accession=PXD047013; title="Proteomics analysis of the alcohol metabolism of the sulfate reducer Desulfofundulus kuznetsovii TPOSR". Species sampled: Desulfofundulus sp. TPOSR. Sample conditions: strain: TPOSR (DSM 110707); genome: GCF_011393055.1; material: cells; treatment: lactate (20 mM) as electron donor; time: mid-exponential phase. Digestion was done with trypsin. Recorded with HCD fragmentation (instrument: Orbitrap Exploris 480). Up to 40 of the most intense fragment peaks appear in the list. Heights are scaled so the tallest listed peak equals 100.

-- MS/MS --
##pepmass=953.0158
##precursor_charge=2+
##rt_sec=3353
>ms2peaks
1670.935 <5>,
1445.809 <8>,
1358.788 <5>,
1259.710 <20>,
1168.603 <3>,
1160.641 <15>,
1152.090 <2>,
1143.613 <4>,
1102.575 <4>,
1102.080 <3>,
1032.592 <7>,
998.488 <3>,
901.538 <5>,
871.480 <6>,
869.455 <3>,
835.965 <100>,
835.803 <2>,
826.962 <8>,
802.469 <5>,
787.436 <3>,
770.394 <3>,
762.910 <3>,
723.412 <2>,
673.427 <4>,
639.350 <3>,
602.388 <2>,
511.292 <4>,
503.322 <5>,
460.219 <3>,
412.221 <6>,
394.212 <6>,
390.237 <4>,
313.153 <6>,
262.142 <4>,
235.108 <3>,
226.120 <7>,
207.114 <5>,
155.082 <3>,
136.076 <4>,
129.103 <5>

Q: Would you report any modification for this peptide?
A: Negative.

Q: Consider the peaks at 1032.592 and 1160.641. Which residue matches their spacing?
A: Subtraction gives 128.049, which matches the residue mass of glutamine (Q) (128.059).

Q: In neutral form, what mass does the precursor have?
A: Multiplying (m/z − 1.00728) by 2 gives a neutral mass of 1904.017 Da.

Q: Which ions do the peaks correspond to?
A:
y2 +DK	262.14
y3 +K	390.24
y4 +L	503.32
y5 +V	602.39
y6 +A	673.43
y7 +E	802.47
y8 +V	901.54
y9 +M	1032.59
y10 +Q	1160.64
y11 +V	1259.71
y12 +V	1358.79
y13 +S	1445.81
y13^2	723.41
y15^2 +GA	787.44
y16 +P	1670.94
y16^2	835.97
y17^2 +A	871.48
b2 +YA	235.11
b5 +PGA	460.22
y1-H2O	129.10
y10-NH3	1143.61
y16-H2O^2	826.96
a2	207.11
int. PG	155.08
int. APG	226.12
int. PGAS	313.15
int. PGASV	412.22
int. PGASVV	511.29
imm. Y	136.08

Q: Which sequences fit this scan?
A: YAPGASVVQMVEAVLKDK
Confidence: 99%